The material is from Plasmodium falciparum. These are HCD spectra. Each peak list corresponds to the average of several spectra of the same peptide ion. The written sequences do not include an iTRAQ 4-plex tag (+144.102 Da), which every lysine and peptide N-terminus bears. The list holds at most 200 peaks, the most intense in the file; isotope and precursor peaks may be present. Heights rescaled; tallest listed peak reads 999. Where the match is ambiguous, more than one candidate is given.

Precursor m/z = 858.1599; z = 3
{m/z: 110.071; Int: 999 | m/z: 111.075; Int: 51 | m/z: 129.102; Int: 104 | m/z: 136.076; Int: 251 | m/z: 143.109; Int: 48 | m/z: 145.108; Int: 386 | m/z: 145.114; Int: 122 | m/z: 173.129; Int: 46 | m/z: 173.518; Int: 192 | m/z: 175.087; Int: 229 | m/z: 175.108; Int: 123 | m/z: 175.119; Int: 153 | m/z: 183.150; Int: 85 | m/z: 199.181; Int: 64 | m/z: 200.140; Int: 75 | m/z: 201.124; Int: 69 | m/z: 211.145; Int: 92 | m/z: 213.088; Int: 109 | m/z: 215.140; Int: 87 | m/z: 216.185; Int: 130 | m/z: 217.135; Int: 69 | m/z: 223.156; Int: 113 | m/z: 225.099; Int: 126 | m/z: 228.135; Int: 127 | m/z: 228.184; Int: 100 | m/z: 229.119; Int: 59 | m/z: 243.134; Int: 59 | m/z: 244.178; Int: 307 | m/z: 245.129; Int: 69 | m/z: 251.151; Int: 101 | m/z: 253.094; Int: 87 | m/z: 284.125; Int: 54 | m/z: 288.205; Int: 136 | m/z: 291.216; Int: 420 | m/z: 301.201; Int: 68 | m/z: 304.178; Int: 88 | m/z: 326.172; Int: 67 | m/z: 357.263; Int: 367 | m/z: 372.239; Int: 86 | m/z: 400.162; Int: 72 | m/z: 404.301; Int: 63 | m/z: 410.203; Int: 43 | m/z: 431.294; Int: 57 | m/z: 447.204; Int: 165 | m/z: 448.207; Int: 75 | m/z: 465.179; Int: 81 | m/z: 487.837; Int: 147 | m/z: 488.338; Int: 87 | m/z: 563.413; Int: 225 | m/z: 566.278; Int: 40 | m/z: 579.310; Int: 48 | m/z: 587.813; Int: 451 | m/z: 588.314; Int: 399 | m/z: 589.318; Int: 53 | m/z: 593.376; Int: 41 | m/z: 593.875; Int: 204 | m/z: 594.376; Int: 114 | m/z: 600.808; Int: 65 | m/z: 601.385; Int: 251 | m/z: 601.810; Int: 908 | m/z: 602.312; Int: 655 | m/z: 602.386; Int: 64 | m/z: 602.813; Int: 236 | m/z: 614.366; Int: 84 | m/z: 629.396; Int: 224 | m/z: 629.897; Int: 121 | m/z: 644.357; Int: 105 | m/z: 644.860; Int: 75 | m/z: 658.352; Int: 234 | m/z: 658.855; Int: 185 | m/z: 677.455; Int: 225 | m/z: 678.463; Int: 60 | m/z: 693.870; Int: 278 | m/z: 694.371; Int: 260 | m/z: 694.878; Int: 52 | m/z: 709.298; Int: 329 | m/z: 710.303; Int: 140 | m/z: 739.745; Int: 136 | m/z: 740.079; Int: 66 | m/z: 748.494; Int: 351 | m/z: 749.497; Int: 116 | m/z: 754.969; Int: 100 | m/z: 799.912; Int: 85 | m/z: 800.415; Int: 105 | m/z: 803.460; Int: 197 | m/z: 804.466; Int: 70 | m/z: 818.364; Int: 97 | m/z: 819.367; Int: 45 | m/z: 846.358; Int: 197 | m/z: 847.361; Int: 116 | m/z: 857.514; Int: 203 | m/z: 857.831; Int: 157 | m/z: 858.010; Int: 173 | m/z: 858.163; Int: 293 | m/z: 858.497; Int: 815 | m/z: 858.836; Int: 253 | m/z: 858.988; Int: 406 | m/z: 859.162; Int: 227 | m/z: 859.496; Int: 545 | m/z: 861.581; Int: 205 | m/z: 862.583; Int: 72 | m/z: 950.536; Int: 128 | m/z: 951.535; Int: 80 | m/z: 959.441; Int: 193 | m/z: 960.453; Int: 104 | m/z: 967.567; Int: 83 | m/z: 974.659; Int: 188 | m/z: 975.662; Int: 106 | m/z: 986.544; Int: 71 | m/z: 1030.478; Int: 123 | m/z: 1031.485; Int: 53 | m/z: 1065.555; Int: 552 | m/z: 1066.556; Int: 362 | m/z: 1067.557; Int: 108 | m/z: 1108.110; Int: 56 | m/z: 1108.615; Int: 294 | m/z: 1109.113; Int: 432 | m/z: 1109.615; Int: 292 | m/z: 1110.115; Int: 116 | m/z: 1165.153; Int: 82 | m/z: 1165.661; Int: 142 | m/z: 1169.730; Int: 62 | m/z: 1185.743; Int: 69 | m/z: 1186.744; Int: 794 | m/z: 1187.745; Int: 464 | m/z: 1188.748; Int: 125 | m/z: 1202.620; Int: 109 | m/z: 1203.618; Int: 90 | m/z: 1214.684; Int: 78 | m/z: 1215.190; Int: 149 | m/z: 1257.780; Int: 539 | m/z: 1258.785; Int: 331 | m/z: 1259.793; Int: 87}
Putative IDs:
1. VLPFW[Oxidation]FDHIAPDILANKK: 99%
PTMs: oxidation on W5 | Calculated mass: 2571.4579 Da | Share of listed intensity explained: 73% | Bonds covered: 15 of 17 | Order not shown by the fragments: P3-F4, P11-D12
Identified fragments:
Imm-H 110.071
b_8++ 601.810
prec+++ 13C 858.497
y_8 1186.744
b_8++ 13C 602.312
b_7 1065.555
y_9 1257.780
y_8 13C 1187.745
y_16++ 13C 1109.113
y_1 291.216
intact tag 145.108
b_2 357.263
b_7 13C 1066.556
y_4 748.494
y_9 13C 1258.785
PFW[Oxidation]FD internal 709.298
b_1 244.178
y_16++ 1108.615
prec+++ 858.163
y_16++ 13C2 1109.615
b_10++ 693.870
b_10++ 13C 694.371
prec+++ 13C2 858.836
b_4 601.385
b_8++ 13C2 602.813
b_9++ 658.352
prec+++ 13C3 859.162
y_2 563.413
y_3 677.455
y_9++ 629.396
y_5 861.581
y_8++ 593.875
PFW[Oxidation]FDH internal 846.358
b_5 803.460
y_6 974.659
b_9++ 13C 658.855
PFW[Oxidation] internal 447.204
y_6++ 487.837
y_17++ 13C 1165.661
PFW[Oxidation]FD internal 13C 710.303
a_1 216.185
b_6 950.536
DH-CO internal 225.099
y_8 13C2 1188.748
y_9++ 13C 629.897
PFW[Oxidation]FDH internal 13C 847.361
y_16++ 13C3 1110.115
y_4 13C 749.497
y_8++ 13C 594.376
HI-CO internal 223.156
PD internal 213.088
b_8 1202.620
b_7 13C2 1067.557
y_6 13C 975.662
b_12++ 13C 800.415
HI internal 251.151
LP internal 211.145
b_8 13C 1203.618
y_9 13C2 1259.793
DH internal 253.094
y_6++ 13C 488.338
LP-CO internal 183.150
b_12++ 799.912
y_17++ 1165.153
W[Oxidation]FD internal 465.179
b_6 13C 951.535
PFW[Oxidation] internal 13C 448.207
FDH internal 400.162
y_5 13C 862.583
y_14++ 986.544
b_5 13C 804.466
DI-CO internal 201.124
PF-CO internal 217.135
PF internal 245.129
PDI internal 326.172
b_4 13C 602.386
y_3 13C 678.463
DI internal 229.119
y_5++ 431.294
APD internal 284.125
b_10++ 13C2 694.878
Imm-H 13C 111.075